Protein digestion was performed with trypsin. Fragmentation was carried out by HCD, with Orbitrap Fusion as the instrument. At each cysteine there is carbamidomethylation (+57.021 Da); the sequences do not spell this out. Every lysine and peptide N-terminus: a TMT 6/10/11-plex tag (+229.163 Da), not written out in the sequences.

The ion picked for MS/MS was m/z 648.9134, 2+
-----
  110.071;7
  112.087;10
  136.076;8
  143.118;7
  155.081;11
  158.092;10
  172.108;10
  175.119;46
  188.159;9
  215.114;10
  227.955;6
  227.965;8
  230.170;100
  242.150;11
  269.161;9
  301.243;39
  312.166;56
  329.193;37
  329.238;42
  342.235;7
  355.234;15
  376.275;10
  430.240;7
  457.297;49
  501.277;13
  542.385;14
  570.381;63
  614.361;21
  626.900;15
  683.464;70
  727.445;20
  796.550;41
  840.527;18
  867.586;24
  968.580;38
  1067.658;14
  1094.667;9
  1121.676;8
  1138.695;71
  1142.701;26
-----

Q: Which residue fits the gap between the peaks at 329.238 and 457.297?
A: The gap amounts to 128.059; the matching residue is glutamine (Q) at residue mass 128.059.

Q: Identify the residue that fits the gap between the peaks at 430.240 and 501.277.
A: Delta = 71.037; match: alanine (A) (residue mass 71.037).

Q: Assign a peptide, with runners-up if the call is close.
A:
1) VQLIIATPGR [almost certain, 99%]

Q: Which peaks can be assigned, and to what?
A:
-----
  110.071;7 ?
  112.087;10 immonium R-NH3
  136.076;8 ?
  143.118;7 ?
  155.081;11 int(PG)
  158.092;10 y1-NH3
  172.108;10 ?
  175.119;46 y1
  188.159;9 ?
  215.114;10 y2-NH3
  227.955;6 ?
  227.965;8 ?
  230.170;100 tag ion
  242.150;11 int(QL)
  269.161;9 ?
  301.243;39 a1
  312.166;56 y3-NH3
  329.193;37 y3
  329.238;42 b1
  342.235;7 ?
  355.234;15 int(QLI)
  376.275;10 ?
  430.240;7 y4
  457.297;49 b2
  501.277;13 y5
  542.385;14 a3
  570.381;63 b3
  614.361;21 y6
  626.900;15 ?
  683.464;70 b4
  727.445;20 y7
  796.550;41 b5
  840.527;18 y8
  867.586;24 b6
  968.580;38 y9
  1067.658;14 ?
  1094.667;9 ?
  1121.676;8 ?
  1138.695;71 ?
  1142.701;26 ?
-----

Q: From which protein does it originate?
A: ATP-dependent RNA helicase me31b (me31B, P23128), residues 177 to 186.

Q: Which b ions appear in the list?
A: b1, b2, b3, b4, b5 and b6.